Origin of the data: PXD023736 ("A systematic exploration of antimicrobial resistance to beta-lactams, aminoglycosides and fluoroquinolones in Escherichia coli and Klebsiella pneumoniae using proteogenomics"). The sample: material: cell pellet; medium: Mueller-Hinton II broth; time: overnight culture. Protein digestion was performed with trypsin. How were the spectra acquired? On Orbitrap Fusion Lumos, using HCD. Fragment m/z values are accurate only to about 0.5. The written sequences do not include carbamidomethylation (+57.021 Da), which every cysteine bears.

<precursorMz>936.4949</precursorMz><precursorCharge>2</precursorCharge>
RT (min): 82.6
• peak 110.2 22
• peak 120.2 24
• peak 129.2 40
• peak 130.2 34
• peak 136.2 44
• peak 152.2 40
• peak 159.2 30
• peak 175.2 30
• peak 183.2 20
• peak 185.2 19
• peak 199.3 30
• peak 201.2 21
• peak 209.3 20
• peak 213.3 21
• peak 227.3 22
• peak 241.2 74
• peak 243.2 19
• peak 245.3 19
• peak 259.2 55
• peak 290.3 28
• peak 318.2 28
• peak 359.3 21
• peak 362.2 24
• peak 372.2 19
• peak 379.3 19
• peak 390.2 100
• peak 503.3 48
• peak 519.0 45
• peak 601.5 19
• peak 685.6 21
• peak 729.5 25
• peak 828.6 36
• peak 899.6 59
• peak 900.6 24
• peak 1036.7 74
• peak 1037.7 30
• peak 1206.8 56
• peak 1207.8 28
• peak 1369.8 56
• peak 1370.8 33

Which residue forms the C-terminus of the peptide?
R (arginine).

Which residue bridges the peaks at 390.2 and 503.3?
The spacing comes out at 113.1. That corresponds to leucine or isoleucine (L/I), residue mass 113.1.

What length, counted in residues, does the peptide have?
Length: 16 residues.

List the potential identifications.
(+42.01)-SEMIYGIHAVQALLER [strong]

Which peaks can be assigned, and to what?
mz,ion
110.2,Imm-H
136.2,Imm-Y
175.2,y1
241.2,b2-H2O
259.2,b2
362.2,a3
372.2,b3-H2O
390.2,b3
503.3,b4
519.0,y9^2+
601.5,y5
685.6,y12^2+
729.5,y6
828.6,y7
899.6,y8
900.6,y8 M+1
1036.7,y9
1037.7,y9 M+1
1206.8,y11
1207.8,y11 M+1
1369.8,y12
1370.8,y12 M+1

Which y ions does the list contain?
y1, y5, y6, y7, y8, y9, y11 and y12.

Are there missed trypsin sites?
No missed sites.

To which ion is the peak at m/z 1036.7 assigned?
Peak m/z 1036.7 -> y9: the last 9 residues (HAVQALLER), charge 1+.